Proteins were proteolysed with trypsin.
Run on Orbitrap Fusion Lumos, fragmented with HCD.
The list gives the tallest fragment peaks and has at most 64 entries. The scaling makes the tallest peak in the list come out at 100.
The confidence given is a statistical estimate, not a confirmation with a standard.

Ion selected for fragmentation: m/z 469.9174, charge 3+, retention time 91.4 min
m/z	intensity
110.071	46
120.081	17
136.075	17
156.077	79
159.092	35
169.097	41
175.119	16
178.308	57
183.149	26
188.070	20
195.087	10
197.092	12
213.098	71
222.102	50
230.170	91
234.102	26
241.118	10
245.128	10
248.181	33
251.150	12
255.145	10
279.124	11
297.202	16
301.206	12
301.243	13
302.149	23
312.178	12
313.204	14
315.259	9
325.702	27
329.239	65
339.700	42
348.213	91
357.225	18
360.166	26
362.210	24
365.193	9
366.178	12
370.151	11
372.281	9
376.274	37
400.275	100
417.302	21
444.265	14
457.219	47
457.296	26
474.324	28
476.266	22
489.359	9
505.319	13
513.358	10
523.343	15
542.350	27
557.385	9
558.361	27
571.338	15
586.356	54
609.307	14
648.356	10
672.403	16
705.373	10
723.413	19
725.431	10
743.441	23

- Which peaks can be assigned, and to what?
  * 156.077 = y1
* 213.098 = y2
* 360.166 = y3
* 457.219 = y4
* 329.239 = b1
* 400.275 = b2
* 586.356 = b3
* 723.413 = b4
* 362.210 = b4^2
* 476.266 = b6^2
* 195.087 = y2-H2O
* 301.243 = a1
* 372.281 = a2
* 558.361 = a3
* 302.149 = PFG internal
* 366.178 = HID internal
* 110.071 = H immonium
* 120.081 = F immonium
* 159.092 = W immonium
* 230.170 = whole tag

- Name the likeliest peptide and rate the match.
  [TMT6plex]-VAWHIDPFGH (99%)

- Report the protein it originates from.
  Lysosomal alpha-mannosidase (Man2b1, O09159), residues 191 to 200.

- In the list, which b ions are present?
  b1, b2, b3, b4 and b6.